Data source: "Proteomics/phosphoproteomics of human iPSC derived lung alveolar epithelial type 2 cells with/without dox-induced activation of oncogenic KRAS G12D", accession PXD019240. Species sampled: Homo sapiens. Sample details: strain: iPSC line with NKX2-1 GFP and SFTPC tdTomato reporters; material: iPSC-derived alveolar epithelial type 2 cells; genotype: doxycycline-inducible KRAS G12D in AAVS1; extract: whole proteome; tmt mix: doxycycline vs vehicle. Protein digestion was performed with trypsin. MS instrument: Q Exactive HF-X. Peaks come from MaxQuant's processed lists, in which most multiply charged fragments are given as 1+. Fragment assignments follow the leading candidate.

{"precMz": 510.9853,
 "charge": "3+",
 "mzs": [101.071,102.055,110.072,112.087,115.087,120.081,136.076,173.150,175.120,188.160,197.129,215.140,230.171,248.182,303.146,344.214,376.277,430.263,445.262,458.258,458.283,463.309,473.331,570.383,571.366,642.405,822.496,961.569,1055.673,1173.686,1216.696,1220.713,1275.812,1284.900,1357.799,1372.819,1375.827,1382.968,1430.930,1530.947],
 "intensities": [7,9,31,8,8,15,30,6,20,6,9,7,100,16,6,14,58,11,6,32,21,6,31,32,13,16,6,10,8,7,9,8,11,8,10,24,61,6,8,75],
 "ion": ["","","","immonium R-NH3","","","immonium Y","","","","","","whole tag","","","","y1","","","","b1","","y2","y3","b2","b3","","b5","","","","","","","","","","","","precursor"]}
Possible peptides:
1. (tmt)-K(succ)LAYRPPK(tmt) 90%
Molecular formula: C66[13C]8H121N15[15N]2O17 | Calculated monoisotopic mass: 1529.9335 Da | Share of listed intensity explained: 51% | Cleavages seen: 6 of 7 | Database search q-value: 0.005 | Taxon: Homo sapiens